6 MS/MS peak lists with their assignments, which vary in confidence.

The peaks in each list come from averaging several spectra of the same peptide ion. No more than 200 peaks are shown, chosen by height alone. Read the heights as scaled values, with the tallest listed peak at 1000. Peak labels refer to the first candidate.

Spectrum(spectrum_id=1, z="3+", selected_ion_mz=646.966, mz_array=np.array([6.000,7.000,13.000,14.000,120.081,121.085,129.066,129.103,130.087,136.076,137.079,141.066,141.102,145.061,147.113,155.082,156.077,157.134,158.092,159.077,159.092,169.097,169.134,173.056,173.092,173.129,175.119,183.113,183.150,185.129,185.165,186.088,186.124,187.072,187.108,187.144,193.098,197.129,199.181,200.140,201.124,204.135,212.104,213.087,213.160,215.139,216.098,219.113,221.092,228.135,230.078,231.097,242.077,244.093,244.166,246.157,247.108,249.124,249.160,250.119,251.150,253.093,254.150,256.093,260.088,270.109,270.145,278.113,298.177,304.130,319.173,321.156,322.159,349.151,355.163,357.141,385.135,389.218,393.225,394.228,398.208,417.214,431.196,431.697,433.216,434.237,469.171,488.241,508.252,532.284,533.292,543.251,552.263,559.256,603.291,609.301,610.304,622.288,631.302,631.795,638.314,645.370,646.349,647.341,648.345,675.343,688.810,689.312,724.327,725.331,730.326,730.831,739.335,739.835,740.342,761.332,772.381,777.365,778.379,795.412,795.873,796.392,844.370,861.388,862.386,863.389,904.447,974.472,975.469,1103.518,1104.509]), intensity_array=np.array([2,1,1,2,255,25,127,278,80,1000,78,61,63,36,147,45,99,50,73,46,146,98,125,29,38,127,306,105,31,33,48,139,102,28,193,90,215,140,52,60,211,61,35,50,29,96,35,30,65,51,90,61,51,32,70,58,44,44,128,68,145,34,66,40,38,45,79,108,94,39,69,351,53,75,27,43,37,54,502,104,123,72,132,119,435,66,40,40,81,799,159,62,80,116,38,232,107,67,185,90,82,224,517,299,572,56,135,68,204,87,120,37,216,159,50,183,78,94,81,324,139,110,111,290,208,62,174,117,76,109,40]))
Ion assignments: 175.119 is y1+ +R, 246.157 is y2+ +A, 393.225 is y3+ +F, 508.252 is y4+ +N(deam), 609.301 is y5+ +T, 724.327 is y6+ +D, 861.388 is y7+ +H, 431.196 is y7++, 974.472 is y8+ +L, 1103.518 is y9+ +E, 552.263 is y9++, 631.302 is y11++ +GT, 688.810 is y12++ +D, 739.335 is y13++ +T, 795.873 is y14++ +L, 129.066 is b2+ +AG, 186.088 is b3+ +G, 349.151 is b4+ +Y, 543.251 is y9-H2O++, 622.288 is y11-H2O++, 730.326 is y13-H2O++, 158.092 is a3+, 321.156 is a4+, 278.113 is internal GGY, 469.171 is internal HDTN(deam), 120.081 is F immonium, 136.076 is Y immonium, 121.085 is F immonium 13C, 137.079 is Y immonium 13C, 322.159 is a4+ 13C, 394.228 is y3+ 13C, 431.697 is y7++ 13C, 610.304 is y5+ 13C, 631.795 is y11++ 13C, 689.312 is y12++ 13C, 725.331 is y6+ 13C, 730.831 is y13-H2O++ 13C, 739.835 is y13++ 13C, 740.342 is y13++ 13C2, 862.386 is y7+ 13C, 863.389 is y7+ 13C2, 975.469 is y8+ 13C, 1104.509 is y9+ 13C
Top candidate: AGGYLTDGTELHDTN(deam)FAR
Est. probability: 99%
Chemical formula: C83H123N23O31

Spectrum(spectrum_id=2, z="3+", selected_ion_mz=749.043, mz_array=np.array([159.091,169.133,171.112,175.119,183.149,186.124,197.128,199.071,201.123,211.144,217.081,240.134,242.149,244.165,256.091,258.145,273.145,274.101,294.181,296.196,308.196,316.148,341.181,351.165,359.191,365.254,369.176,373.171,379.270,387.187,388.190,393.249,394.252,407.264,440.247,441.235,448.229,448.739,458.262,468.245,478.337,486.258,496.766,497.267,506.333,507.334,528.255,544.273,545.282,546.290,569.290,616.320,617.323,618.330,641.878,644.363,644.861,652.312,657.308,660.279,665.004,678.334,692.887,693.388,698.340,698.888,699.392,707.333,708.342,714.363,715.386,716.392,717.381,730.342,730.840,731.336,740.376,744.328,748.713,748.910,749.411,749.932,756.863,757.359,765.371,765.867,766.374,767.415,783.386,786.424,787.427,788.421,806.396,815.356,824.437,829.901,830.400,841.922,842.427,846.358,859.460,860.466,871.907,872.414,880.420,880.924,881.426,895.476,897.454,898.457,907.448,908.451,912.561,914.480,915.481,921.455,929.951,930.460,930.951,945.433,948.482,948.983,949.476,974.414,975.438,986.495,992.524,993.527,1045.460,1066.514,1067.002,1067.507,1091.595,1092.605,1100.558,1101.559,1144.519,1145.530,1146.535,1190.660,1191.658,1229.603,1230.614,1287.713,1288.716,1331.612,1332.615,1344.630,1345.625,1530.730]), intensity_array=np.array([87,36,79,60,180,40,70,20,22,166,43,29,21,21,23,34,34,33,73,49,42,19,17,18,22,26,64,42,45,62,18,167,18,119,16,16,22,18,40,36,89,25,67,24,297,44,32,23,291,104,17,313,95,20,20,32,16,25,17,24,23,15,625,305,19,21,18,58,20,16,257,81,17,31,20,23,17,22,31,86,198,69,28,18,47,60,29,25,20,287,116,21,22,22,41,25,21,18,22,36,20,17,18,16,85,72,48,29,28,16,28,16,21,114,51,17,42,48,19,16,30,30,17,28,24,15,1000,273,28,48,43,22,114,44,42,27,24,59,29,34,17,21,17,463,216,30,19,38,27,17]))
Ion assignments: 244.165 is y2+ +PK, 544.273 is y5+ +GDQ, 707.333 is y6+ +Y, 806.396 is y7+ +V, 907.448 is y8+ +T, 859.460 is b8+, 871.907 is y16-H2O++, 468.245 is b5-NH3+, 842.427 is b8-NH3+, 708.342 is y6+ 13C, 860.466 is b8+ 13C, 872.414 is y16-H2O++ 13C, 908.451 is y8+ 13C
Top candidate: AAN(deam)VKNFIFSSSATVYGDQPK
Est. probability: 50%
Close rivals: AANVKN(deam)FIFSSSATVYGDQPK (confidence 40%)

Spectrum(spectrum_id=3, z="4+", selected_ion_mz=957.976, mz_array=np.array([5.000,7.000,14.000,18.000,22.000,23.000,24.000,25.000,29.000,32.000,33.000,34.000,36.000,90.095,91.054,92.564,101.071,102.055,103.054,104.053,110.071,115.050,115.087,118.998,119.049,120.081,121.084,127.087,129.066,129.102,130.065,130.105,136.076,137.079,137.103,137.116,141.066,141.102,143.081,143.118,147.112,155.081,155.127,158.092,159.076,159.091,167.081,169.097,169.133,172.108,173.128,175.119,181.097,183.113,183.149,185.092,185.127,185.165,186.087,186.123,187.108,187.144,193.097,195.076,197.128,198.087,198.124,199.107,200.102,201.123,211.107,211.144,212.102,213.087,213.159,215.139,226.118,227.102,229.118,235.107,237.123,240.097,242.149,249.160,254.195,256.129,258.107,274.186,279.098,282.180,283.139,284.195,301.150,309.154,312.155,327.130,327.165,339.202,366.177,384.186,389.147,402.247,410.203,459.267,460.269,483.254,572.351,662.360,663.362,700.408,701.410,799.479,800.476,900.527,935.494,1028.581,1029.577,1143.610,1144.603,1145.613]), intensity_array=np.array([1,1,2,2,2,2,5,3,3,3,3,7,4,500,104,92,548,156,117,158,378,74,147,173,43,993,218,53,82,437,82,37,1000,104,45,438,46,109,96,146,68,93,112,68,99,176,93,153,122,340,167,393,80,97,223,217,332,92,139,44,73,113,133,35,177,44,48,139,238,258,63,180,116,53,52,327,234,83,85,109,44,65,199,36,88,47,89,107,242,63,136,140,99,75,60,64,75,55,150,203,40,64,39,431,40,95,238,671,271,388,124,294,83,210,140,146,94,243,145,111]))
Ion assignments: 175.119 is y1+ +R, 274.186 is y2+ +V, 402.247 is y3+ +Q, 459.267 is y4+ +G, 572.351 is y5+ +L, 700.408 is y6+ +Q, 799.479 is y7+ +V, 900.527 is y8+ +T, 1028.581 is y9+ +Q, 1143.610 is y10+ +D, 143.081 is b2+ +AA, 158.092 is y1-NH3+, 226.118 is b3-H2O+, 327.165 is b4-H2O+, 115.087 is a2+, 258.107 is internal N(deam)AA, 101.071 is Q immonium, 102.055 is E immonium, 110.071 is H immonium, 120.081 is F immonium, 121.084 is F immonium 13C, 460.269 is y4+ 13C, 701.410 is y6+ 13C, 800.476 is y7+ 13C, 1029.577 is y9+ 13C, 1144.603 is y10+ 13C, 1145.613 is y10+ 13C2
Top candidate: AATTVN(deam)GGTVHFKGEVVN(deam)AAC(cam)AVDAGSVDQTVQLGQVR
Est. probability: 90%
Chemical formula: C161H262N48O58S

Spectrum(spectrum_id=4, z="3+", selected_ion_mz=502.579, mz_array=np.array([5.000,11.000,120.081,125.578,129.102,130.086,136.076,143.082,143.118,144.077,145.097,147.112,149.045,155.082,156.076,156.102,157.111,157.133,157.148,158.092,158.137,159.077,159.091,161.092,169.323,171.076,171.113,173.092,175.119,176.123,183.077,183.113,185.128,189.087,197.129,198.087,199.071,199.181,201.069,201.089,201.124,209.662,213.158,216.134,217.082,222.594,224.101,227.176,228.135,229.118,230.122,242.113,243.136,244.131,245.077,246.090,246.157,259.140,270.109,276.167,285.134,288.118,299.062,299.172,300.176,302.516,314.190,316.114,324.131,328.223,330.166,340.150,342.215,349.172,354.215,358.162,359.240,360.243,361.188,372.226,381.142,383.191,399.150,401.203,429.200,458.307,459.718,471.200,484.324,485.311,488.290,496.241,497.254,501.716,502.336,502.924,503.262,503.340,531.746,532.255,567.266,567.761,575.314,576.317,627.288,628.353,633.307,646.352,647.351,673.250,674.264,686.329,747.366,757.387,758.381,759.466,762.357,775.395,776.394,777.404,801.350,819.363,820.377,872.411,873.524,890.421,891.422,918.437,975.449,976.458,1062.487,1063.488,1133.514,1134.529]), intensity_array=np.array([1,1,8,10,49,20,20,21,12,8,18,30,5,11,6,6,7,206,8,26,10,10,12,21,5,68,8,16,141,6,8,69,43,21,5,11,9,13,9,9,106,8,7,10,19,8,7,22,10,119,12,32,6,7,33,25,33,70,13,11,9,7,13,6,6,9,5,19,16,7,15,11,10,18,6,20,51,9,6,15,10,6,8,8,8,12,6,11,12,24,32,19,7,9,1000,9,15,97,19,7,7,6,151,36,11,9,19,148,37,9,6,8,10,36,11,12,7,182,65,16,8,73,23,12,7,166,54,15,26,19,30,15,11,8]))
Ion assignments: 147.112 is y1+ +K, 349.172 is y3+ +SD, 496.241 is y4+ +F, 633.307 is y5+ +H, 819.363 is y7+ +GE, 918.437 is y8+ +V, 459.718 is y8++, 975.449 is y9+ +G, 1062.487 is y10+ +S, 531.746 is y10++, 1133.514 is y11+ +A, 567.266 is y11++, 185.128 is b2+ +AI, 129.102 is y1-H2O+, 130.086 is y1-NH3+, 244.131 is y2-H2O+, 801.350 is y7-H2O+, 157.133 is a2+, 120.081 is F immonium, 158.137 is a2+ 13C, 532.255 is y10++ 13C, 567.761 is y11++ 13C, 820.377 is y7+ 13C, 976.458 is y9+ 13C, 1063.488 is y10+ 13C, 1134.529 is y11+ 13C
Top candidate: AISTASGVGEHFSDK
Est. probability: 99%
Chemical formula: C64H100N18O24

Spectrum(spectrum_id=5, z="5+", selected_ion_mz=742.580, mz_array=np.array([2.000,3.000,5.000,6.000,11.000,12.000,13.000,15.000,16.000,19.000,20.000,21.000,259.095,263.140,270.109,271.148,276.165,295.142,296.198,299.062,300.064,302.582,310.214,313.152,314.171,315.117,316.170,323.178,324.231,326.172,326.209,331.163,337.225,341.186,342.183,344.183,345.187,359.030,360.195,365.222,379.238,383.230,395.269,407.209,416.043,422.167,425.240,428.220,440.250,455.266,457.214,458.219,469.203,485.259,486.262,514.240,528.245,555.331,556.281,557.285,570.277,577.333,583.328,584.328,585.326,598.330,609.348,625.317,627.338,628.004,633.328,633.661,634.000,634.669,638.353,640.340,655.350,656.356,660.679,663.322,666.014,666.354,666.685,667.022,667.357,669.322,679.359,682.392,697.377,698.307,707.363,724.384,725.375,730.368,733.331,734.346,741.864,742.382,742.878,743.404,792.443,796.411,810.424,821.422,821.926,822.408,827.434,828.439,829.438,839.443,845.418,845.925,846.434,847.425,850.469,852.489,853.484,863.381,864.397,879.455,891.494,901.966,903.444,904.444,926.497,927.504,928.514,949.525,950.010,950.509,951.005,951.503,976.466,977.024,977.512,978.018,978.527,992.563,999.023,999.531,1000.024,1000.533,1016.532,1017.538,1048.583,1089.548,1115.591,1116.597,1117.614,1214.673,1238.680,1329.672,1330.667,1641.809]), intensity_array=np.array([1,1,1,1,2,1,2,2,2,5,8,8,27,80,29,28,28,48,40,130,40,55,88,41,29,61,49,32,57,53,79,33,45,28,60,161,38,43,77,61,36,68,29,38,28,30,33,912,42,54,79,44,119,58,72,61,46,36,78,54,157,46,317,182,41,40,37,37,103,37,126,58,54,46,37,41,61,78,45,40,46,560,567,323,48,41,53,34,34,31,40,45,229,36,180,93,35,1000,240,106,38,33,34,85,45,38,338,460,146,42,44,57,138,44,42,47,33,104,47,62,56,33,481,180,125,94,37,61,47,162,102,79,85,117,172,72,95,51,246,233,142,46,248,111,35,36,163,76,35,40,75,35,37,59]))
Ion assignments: 276.165 is y2+ +TR, 407.209 is y3+ +M, 570.277 is y4+ +Y, 733.331 is y5+ +Y, 846.434 is y6+ +L, 903.444 is y7+ +G, 1016.532 is y8+ +L, 1115.591 is y9+ +V, 1214.673 is y10+ +V, 1329.672 is y11+ +D, 1641.809 is y14+ +PSQ, 821.422 is y14++, 316.170 is b3+ +ALM, 863.381 is b8+, 976.466 is b9+ +I, 1089.548 is b10+ +L, 656.356 is y11-H2O++, 295.142 is internal PSQ-H2O, 310.214 is internal IVP, 313.152 is internal PSQ, 314.171 is internal DVV, 324.231 is internal PII, 342.183 is internal NNI, 455.266 is internal NNIL, 734.346 is y5+ 13C, 821.926 is y14++ 13C, 847.425 is y6+ 13C, 864.397 is b8+ 13C, 904.444 is y7+ 13C, 1017.538 is y8+ 13C, 1116.597 is y9+ 13C, 1117.614 is y9+ 13C2, 1330.667 is y11+ 13C
Top candidate: ALMMSTNNILSPAN(deam)GEPIIVPSQDVVLGLYYMTR
Est. probability: 90%
Chemical formula: C164H266N40O51S3

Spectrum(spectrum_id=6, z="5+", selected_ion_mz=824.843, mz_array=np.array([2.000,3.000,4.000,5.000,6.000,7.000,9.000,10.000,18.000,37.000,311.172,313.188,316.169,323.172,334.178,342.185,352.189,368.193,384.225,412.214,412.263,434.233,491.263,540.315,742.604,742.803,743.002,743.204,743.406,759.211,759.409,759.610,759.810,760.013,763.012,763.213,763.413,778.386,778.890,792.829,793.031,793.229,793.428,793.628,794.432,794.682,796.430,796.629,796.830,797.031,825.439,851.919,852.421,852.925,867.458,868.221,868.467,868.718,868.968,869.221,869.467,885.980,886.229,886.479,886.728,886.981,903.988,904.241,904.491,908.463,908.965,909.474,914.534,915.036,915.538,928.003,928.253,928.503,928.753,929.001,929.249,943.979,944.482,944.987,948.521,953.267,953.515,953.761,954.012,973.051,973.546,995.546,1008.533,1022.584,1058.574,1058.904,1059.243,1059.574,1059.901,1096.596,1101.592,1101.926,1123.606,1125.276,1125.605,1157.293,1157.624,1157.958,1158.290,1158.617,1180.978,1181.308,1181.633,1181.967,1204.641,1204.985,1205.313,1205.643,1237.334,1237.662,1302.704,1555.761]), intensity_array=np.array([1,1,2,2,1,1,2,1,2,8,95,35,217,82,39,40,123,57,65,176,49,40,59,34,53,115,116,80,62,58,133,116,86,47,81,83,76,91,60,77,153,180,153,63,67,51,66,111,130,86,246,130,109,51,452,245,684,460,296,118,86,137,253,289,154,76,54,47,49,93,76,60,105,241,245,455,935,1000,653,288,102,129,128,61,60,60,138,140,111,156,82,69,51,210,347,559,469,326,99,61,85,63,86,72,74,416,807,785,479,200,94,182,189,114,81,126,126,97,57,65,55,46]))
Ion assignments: 540.315 is y5+, 867.458 is y8+ +PTE, 434.233 is y8++, 995.546 is y9+ +K, 1096.596 is y10+ +T, 1555.761 is y15+, 778.386 is y15++, 851.919 is y16++ +F, 908.463 is y17++ +L, 943.979 is y18++ +A, 1058.574 is y30+++, 1157.293 is y33+++ +PAQ, 1180.978 is y34+++ +A, 1204.641 is y35+++ +A, 796.430 is y39^5, 311.172 is b4+, 491.263 is b6-H2O+, 368.193 is internal APAQ, 778.890 is y15++ 13C, 796.629 is y39^5 13C, 796.830 is y39^5 13C2, 797.031 is y39^5 13C3, 852.421 is y16++ 13C, 852.925 is y16++ 13C2, 908.965 is y17++ 13C, 909.474 is y17++ 13C2, 944.482 is y18++ 13C, 944.987 is y18++ 13C2, 1058.904 is y30+++ 13C, 1059.243 is y30+++ 13C2, 1059.574 is y30+++ 13C3, 1157.624 is y33+++ 13C, 1157.958 is y33+++ 13C2, 1158.290 is y33+++ 13C3, 1181.308 is y34+++ 13C, 1181.633 is y34+++ 13C2, 1181.967 is y34+++ 13C3, 1204.985 is y35+++ 13C, 1205.313 is y35+++ 13C2, 1205.643 is y35+++ 13C3
Top candidate: AAPATPAAPAQPGLLSRFFGALKALFSGGEETKPTEQPAPK
Est. probability: 90%
Chemical formula: C188H295N49O55

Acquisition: This one is from Escherichia coli. The experiment used HCD for fragmentation.